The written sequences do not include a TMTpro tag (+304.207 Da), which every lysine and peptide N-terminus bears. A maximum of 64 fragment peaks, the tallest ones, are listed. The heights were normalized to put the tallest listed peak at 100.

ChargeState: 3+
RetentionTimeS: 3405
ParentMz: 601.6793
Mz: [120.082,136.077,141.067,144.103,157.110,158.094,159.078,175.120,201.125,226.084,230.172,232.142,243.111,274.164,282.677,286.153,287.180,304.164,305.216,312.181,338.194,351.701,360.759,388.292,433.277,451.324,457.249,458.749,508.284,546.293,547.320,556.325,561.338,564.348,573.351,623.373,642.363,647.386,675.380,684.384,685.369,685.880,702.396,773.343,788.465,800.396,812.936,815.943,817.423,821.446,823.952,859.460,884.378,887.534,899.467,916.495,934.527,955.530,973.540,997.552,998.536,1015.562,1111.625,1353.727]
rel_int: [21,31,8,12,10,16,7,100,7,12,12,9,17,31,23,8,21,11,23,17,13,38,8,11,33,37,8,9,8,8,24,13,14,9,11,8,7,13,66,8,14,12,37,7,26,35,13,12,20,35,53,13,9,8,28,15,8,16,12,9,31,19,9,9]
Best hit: QNQIVVDEIRER
Conf.: secure
Theoretical neutral mass: 1801.9971 Da
Error: +10.5 ppm
Explained intensity: 59%
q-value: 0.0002
Taxon: Mus musculus
Order taken from the database: I9-R10
Fragment annotation: y1-H2O at 157.110, y1-NH3 at 158.094, y1 at 175.120, int(NQ) at 243.111, y2-H2O at 286.153, y4^2 at 287.180, y2 at 304.164, tag ion at 305.216, y5^2 at 351.701, b1 at 433.277, y7^2 at 458.749, y8^2 at 508.284, b2 at 547.320, y4-NH3 at 556.325, y4 at 573.351, a3 at 647.386, b3 at 675.380, y5-H2O at 684.384, y5-NH3 at 685.369, y11^2 at 685.880, y5 at 702.396, b4 at 788.465, y6-NH3 at 800.396, y6 at 817.423, b5 at 887.534, y7-NH3 at 899.467, y7 at 916.495, y8-H2O at 997.552, y8-NH3 at 998.536, y8 at 1015.562, y9-NH3 at 1111.625, y11-NH3 at 1353.727

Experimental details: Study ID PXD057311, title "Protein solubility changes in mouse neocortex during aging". Sample origin: Mus musculus. The sample: run type: fraction series; material: neocortex; fraction: basic pH fraction 42. Peptides were generated by digestion with trypsin. Instrument = Orbitrap Exploris 480; fragmentation = HCD.